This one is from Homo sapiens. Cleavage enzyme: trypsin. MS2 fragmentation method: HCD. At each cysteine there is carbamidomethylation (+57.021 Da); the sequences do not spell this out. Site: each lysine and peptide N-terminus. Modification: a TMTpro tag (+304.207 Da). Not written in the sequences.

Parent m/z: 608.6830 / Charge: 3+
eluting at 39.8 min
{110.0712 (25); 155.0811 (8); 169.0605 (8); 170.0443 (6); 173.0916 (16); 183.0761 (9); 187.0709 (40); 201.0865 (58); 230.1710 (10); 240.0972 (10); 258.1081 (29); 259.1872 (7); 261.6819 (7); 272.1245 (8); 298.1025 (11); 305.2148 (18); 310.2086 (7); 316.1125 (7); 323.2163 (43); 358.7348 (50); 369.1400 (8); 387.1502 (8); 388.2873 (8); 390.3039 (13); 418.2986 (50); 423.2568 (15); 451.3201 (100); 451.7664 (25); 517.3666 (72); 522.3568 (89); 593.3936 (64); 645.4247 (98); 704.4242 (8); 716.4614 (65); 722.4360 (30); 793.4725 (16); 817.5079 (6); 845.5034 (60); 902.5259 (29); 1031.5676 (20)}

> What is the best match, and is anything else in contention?
IVQAEGEAEAAK
Estimated confidence: 0.99

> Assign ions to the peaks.
451.3201: y1
522.3568: y2
261.6819: y2^2
593.3936: y3
722.4360: y4
793.4725: y5
418.2986: b1
517.3666: b2
645.4247: b3
716.4614: b4
845.5034: b5
902.5259: b6
1031.5676: b7
704.4242: y4-H2O
390.3039: a1
817.5079: a5
169.0605: internal EG-H2O
173.0916: internal AE-CO
183.0761: internal AE-H2O
187.0709: internal EG
201.0865: internal AE
240.0972: internal AEG-H2O
258.1081: internal AEG
272.1245: internal AEA
298.1025: internal EGE-H2O
316.1125: internal EGE
387.1502: internal AEGE
305.2148: whole tag

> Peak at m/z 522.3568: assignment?
mz=522.3568; ion=y2; description=the last 2 residues (AK), charge 1+

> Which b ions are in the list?
b1, b2, b3, b4, b5, b6 and b7.